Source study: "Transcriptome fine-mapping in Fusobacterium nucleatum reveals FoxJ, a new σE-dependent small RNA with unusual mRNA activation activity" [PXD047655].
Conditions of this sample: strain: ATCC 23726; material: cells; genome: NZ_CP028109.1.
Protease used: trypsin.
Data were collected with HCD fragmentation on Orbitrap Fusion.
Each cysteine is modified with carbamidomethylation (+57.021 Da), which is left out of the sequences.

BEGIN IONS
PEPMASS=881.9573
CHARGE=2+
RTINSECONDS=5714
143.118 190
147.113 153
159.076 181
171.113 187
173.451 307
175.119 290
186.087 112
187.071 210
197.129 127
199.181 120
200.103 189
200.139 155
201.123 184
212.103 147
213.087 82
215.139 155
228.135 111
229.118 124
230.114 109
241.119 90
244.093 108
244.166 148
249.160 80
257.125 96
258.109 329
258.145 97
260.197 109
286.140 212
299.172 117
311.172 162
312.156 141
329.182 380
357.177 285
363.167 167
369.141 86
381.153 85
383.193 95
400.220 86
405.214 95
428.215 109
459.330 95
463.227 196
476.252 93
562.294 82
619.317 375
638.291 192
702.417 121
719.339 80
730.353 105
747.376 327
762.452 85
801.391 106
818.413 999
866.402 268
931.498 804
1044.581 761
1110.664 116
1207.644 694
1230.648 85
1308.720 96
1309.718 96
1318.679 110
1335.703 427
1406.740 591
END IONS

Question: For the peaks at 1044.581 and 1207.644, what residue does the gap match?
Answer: Gap of 163.063 observed, consistent with residue mass 163.063 for tyrosine (Y).

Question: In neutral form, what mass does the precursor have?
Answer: The m/z less the proton mass (1.00728), all multiplied by 2, is 1761.900 Da.

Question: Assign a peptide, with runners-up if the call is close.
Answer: AN(deam)AVAQYLIAQGVSSNR
Estimated confidence: 0.98

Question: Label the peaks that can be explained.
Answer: {"y8+": 818.413, "y9+": 931.498, "y10+": 1044.581, "y11+": 1207.644, "y13+": 1406.740, "y12+": 1335.703, "a4+": 329.182, "y6+": 619.317, "b3+": 258.109, "y7+": 747.376, "y1+": 175.119, "b4+": 357.177, "internal-N(deam)AV": 286.140, "b2+": 187.071, "y4+": 463.227, "internal-AV-CO": 143.118, "internal-AQ": 200.103, "internal-AV": 171.113, "a2+": 159.076, "internal-AQY": 363.167, "internal-VAQ": 299.172, "internal-QG": 186.087, "y12-NH3+": 1318.679, "b5+": 428.215, "a3+": 230.114, "y8-NH3+": 801.391, "y7-NH3+": 730.353, "internal-AQG": 257.125, "internal-QYL": 405.214, "internal-AQYL": 476.252, "a5+": 400.220, "y5+": 562.294, "b7+": 719.339}

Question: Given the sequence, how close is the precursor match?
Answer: Calculated m/z 881.9578 implies an error of -0.5 ppm.

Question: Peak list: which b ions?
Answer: b2, b3, b4, b5 and b7.

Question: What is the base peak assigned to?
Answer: Assignment for m/z 818.413: y8+, i.e. the last 8 residues (AQGVSSNR), charge 1+.

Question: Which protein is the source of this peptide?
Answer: OmpA family protein (pdsO, D5REW7), residues 157 to 173.